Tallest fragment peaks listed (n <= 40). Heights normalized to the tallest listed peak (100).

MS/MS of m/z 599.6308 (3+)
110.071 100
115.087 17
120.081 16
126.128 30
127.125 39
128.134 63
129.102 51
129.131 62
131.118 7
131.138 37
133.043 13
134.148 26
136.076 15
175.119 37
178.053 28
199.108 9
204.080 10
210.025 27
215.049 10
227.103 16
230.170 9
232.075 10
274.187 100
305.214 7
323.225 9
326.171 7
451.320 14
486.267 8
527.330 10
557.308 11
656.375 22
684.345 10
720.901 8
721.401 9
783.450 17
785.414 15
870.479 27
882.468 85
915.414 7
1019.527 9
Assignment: AC(cam)KEAAFHPEVAPDVR
ID confidence: 0.99
Modifications: carbamidomethylation on C2
Calculated monoisotopic mass: 1795.8676 Da
Intensity explained: 47%
Backbone bonds with an ion: 9 of 15
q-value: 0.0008
Species: Mus musculus
Order taken from the database: A1-C2, K3-F7, P13-D14
Fragment annotation: 175.12 y1; 274.19 y2; 486.27 y4; 557.31 y5; 656.38 y6; 785.41 y7; 882.47 y8; 1019.53 y9; 232.08 b2; 915.41 b8; 204.08 a2; 199.11 int PE-28; 227.10 int PE; 326.17 int PEV; 110.07 imm. H; 120.08 imm. F; 133.04 imm. C(cam)

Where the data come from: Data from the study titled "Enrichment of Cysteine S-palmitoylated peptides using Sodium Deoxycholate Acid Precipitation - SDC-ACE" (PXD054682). Organisms in this study: Acyrthosiphon pisum and Mus musculus. Conditions of this sample: material: tissue membrane protein fraction (pooled TMT mix of six tissues); tmt channels: kidney, heart, brain, liver, brown adipose tissue, white adipose tissue (2 replicates each), tissue mixture; extract: SDC-ACE enriched de-palmitoylated peptides; method: TMTpro labelling, high pH RP fractionation, Orbitrap Exploris 480, HCD; fraction: high pH fraction 03. Protein digestion was performed with trypsin. Which fragmentation method? HCD.